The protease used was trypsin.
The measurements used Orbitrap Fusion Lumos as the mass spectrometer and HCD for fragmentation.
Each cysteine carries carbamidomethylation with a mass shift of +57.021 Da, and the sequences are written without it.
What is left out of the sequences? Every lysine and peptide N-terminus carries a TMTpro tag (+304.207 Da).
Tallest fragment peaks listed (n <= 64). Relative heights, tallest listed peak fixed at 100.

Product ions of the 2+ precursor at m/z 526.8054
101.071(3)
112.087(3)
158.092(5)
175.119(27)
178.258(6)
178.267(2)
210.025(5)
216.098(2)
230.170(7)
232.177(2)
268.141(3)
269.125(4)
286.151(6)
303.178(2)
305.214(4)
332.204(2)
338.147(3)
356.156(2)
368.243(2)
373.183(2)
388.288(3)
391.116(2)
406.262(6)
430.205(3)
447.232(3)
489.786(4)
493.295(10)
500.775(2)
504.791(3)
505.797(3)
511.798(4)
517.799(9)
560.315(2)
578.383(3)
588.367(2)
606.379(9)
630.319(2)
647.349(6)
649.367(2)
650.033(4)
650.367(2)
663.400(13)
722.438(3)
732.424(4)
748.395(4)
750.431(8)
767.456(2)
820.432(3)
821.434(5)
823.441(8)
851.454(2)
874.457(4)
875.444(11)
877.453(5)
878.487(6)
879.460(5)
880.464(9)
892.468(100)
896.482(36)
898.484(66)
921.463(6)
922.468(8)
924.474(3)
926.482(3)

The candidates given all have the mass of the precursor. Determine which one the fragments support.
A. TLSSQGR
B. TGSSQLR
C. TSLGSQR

The answer is C, TSLGSQR. Compare the matched b and y ions: 6 for A, 4 for B and 11 for C.

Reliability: 99%
Marked peaks:
y1	175.119
y2	303.178
y4	447.232
y5	560.315
y6	647.349
b1	406.262
b2	493.295
b3	606.379
b4	663.400
b5	750.431
b6	878.487
y1-NH3	158.092
y2-NH3	286.151
y3-NH3	373.183
y4-NH3	430.205
y6-NH3	630.319
b3-H2O	588.367
b5-H2O	732.424
a3	578.383
a5	722.438
parent-H2O^2	517.799
imm(Q)	101.071
imm(R-NH3)	112.087
intact tag	305.214